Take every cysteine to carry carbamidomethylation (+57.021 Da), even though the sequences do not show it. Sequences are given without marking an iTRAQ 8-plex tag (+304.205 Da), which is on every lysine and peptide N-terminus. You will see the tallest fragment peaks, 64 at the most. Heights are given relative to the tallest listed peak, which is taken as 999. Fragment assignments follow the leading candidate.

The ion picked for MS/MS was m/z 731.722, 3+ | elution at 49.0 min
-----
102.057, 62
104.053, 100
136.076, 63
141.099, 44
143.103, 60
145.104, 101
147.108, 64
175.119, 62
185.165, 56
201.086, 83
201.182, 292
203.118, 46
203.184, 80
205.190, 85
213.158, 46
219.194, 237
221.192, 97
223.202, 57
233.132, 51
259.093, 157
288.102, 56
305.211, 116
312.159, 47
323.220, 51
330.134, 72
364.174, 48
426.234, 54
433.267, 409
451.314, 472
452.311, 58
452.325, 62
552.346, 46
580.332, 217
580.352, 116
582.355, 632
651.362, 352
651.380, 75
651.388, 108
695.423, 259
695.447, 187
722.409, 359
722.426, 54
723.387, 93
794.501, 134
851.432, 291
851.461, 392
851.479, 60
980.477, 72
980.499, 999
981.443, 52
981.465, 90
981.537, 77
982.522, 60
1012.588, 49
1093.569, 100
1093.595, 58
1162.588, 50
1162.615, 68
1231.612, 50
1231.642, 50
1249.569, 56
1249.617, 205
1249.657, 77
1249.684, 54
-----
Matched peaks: {"imm(M)": 104.053, "int(VL-CO)": 185.165, "int(AE)": 201.086, "int(VL)": 213.158, "int(EE)": 259.093, "intact tag": 305.211, "b1": 433.267, "y1": 451.314, "a2": 552.346, "b2": 580.332, "y2": 582.355, "b3": 651.380, "y3": 695.447, "b4": 722.409, "y4": 794.501, "b5": 851.461, "b6": 980.499, "y6": 1012.588, "b7": 1093.595, "b8-H2O": 1162.615, "b9-H2O": 1249.617}
Possible identities:
  QFAAEEISSMVLMK picked at isotope +1 | 90%
Modified residues: only the fixed ones
Formula: C83[13C]14H162N22[15N]2O28S2
Bonds covered: 12 of 13
Protein match: Heat shock cognate 70 kDa protein (Ahy_B06g081994, A0A444YMG7)
Position in protein: 70-83
Order not shown by the fragments: S9-M10

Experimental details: Sample from Arachis hypogaea. Experimental condition: run type: fraction series; material: shell; extract: high-pH reversed-phase peptide fraction; itraq channels: mixed treatment conditions. Protease used: trypsin. MS instrument: TripleTOF 5600.